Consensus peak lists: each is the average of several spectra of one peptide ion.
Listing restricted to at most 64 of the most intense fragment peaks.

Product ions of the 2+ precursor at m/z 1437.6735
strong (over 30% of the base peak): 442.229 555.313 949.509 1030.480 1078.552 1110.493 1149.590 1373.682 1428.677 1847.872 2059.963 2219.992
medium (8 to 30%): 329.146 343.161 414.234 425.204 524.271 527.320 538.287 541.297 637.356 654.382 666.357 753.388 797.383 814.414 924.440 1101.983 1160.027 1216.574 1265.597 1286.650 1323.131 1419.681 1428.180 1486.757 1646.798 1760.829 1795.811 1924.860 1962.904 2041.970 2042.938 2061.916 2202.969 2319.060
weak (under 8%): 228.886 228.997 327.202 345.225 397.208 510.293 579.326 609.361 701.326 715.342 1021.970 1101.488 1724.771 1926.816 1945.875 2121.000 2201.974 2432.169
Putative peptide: IDN[Deamidated]VLVC[Carbamidomethyl]PN[Deamidated]SNC[Carbamidomethyl]ISHAEPVSSSFAVR (high, 99%)
Modified residues: deamidation on N3, carbamidomethylation on C7, deamidation on N9 and carbamidomethylation on C12
Calculated monoisotopic mass: 2873.3324 Da
Intensity explained: 65%
Backbone bonds with an ion: 18 of 25
From protein: Aspartate carbamoyltransferase regulatory chain (pyrI, P0A7F3)
Location: 103-128
Order not shown by the fragments: I1-V4, P18-V19, S22-F23, A24-R26
Marked peaks: 345.225 is y3 | 579.326 is y5 | 666.357 is y6 | 753.388 is y7 | 949.509 is y9 | 1078.552 is y10 | 1149.590 is y11 | 1286.650 is y12 | 1373.682 is y13 | 1486.757 is y14 | 1646.798 is y15 | 1760.829 is y16 | 1847.872 is y17 | 924.440 is y17 2+ | 1962.904 is y18 | 2059.963 is y19 | 1030.480 is y19 2+ | 2219.992 is y20 | 1110.493 is y20 2+ | 2319.060 is y21 | 1160.027 is y21 2+ | 1216.574 is y22 2+ | 1945.875 is y18-NH3 | 2042.938 is y19-NH3 | 1021.970 is y19-NH3 2+ | 2201.974 is y20-H2O | 2202.969 is y20-NH3 | 1101.488 is y20-H2O 2+ | 1101.983 is y20-NH3 2+ | 425.204 is b4-H2O | 538.287 is b5-H2O | 637.356 is b6-H2O | 797.383 is b7-H2O | 1428.677 is parent-H2O 2+ | 397.208 is int. AEPV

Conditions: Species sampled: Escherichia coli. Fragmented by HCD.